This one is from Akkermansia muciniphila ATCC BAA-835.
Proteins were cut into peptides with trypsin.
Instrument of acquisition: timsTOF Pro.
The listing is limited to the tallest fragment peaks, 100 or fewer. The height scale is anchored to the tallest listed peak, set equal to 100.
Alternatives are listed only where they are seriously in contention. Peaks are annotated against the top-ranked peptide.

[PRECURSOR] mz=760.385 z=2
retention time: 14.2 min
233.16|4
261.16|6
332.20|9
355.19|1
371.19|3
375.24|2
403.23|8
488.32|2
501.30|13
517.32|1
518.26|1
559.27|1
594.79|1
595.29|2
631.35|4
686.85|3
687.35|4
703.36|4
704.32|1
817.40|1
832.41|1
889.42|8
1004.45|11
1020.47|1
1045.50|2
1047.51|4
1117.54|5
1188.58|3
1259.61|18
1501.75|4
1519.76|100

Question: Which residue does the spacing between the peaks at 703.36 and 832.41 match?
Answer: Observed difference: 129.05. Matching residue: glutamate (E). Residue mass: 129.04.

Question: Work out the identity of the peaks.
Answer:
- 501.30: y4
- 703.36: y6
- 832.41: y7
- 889.42: y8
- 1004.45: y9
- 1117.54: y10
- 559.27: y10 2+
- 1188.58: y11
- 594.79: y11 2+
- 1259.61: y12
- 686.85: y13 2+
- 261.16: b2
- 332.20: b3
- 403.23: b4
- 631.35: b6
- 817.40: b8
- 233.16: a2
- 375.24: a4
- 1519.76: parent
- 371.19: int. AALD
- 687.35: y13 2+ isotope

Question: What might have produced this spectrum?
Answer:
* FLAALDGESDPEKK 0.99

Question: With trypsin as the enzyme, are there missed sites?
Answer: missed=1; after K13.

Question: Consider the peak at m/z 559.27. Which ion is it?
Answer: That peak, m/z 559.27, is y10 2+: the last 10 residues (LDGESDPEKK), charge 2+.

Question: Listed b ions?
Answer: b2, b3, b4, b6 and b8.

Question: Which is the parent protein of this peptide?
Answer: GMP synthase (glutamine-hydrolyzing) (Amuc_0738, B2UQ39), residues 277 to 290.